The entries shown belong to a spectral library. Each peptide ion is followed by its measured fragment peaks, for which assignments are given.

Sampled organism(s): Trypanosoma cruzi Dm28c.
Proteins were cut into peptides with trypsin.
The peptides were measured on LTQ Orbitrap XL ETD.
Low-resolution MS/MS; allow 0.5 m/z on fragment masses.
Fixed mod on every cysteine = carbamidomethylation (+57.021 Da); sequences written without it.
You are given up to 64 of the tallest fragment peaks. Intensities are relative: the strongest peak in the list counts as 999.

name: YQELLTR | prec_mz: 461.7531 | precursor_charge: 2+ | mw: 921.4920
mz,rel_int,ion
136.04,100,
146.94,34,
175.10,22,y_1
181.04,102,
187.10,79,
201.90,27,
215.08,41,
258.12,28,y_2-H2O
275.11,106,b_2-NH3
276.13,88,y_2
292.13,293,b_2
293.21,41,
351.11,93,
351.93,31,
371.39,66,
378.76,93,
380.27,38,
381.37,27,
389.26,143,y_3
390.28,29,y_3 M+1
392.25,18,
398.28,23,
404.19,39,b_3-NH3
407.43,126,
414.28,135,
415.42,32,
416.27,39,
417.27,40,
421.08,109,b_3
422.00,33,b_3 M+1
425.05,25,
426.20,42,
427.23,22,
429.09,95,
429.99,20,
431.12,26,
432.16,22,
433.17,27,
434.12,26,
435.97,24,
470.92,25,
502.34,238,y_4
503.38,56,y_4 M+1
517.33,20,b_4-NH3
527.94,26,
534.23,52,b_4
539.32,58,
561.61,37,
562.50,59,
571.45,74,
582.57,40,
584.48,919,
585.38,213,
606.02,60,
606.94,21,
610.41,40,
613.39,24,y_5-H2O
631.40,999,y_5
632.38,272,y_5 M+1
641.03,21,
641.99,21,
742.34,141,y_6-NH3
743.38,48,y_6-NH3 M+1
759.51,33,y_6
Confidence: 99%